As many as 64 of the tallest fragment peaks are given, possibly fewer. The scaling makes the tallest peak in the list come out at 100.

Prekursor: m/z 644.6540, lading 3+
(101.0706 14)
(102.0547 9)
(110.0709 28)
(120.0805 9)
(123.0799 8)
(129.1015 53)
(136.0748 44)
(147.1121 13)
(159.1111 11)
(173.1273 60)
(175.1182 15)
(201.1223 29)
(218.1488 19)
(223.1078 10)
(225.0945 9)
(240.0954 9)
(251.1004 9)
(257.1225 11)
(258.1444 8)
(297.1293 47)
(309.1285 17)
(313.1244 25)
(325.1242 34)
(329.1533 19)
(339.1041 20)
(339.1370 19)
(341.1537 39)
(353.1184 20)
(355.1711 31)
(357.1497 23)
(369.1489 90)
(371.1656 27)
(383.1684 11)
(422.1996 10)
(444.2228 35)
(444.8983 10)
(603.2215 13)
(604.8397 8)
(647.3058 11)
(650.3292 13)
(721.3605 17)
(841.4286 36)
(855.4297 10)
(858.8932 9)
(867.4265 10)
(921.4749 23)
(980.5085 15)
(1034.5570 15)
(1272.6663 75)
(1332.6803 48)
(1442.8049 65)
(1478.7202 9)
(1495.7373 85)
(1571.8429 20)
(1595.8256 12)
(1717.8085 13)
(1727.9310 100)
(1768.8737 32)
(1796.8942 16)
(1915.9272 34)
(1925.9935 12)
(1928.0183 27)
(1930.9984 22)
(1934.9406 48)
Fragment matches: 175.12 = y1 +R; 1332.68 = y12; 1495.74 = y13 +Y; 841.43 = y15^2 +SV; 1768.87 = y16 +S; 251.10 = b2 +YS; 1478.72 = y13-17; 223.11 = a2; 102.05 = immonium E; 136.07 = immonium Y
Top candidate: YSSVYGASVSDEDLKRR (high, 90%)
Molecular formula: C82H130N24O30; Precursor error: +0.9 ppm; Intensity explained: 18%; Protein's organism: Mus musculus; Neutral mass: 1930.940 Da; Order not shown by the fragments: S3-V4, G6-R16

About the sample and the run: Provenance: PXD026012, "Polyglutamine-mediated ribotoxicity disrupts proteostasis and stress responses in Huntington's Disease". The study's record names Homo sapiens and Mus musculus. Conditions of this sample: method: HCD, Orbitrap MS/MS peak list (MaxQuant). The peptides result from digestion with trypsin. Note that fragments of known charge are reported as if singly charged.